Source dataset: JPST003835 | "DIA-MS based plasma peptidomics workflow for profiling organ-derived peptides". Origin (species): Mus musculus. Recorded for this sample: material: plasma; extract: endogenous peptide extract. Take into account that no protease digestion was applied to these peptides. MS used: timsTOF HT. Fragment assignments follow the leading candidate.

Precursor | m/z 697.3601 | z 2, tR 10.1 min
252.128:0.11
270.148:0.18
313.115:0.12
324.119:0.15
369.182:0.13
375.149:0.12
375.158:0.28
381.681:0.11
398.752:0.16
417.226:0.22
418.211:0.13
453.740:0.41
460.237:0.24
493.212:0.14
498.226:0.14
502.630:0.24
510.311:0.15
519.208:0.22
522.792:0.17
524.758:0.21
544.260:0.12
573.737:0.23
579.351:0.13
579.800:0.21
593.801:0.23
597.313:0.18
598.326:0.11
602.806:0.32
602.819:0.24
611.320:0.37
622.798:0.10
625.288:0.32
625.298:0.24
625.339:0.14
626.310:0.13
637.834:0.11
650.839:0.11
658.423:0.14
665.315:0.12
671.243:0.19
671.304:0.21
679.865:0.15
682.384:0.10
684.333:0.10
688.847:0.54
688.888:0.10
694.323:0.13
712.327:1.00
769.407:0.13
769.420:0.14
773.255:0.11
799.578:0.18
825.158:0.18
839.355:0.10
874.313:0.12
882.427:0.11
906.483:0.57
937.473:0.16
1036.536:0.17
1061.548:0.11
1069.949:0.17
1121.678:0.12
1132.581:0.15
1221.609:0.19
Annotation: 712.327 [b7], 906.483 [y9], 688.847 [parent-NH3++], 453.740 [y9++], 611.320 [b12++], 602.806 [b12-NH3++], 460.237 [b9-H2O++], 625.298 [b6], 1221.609 [b12], 1036.536 [b10], 937.473 [b9], 625.339 [y12++], 769.420 [y8], 694.323 [b7-H2O], 375.149 [b4], 650.839 [b13-H2O++], 682.384 [y7], 684.333 [a7]
Candidate: SGETLHSPKVGQPG [confident, 99%]
Mods: none; Formula: C59H96N18O21; Mass error: +4.2 ppm; Share of listed intensity explained: 41%; Bond coverage: 8 of 13; Source protein: Alpha-2-HS-glycoprotein (Ahsg, P29699); Observed mass: 1392.706 Da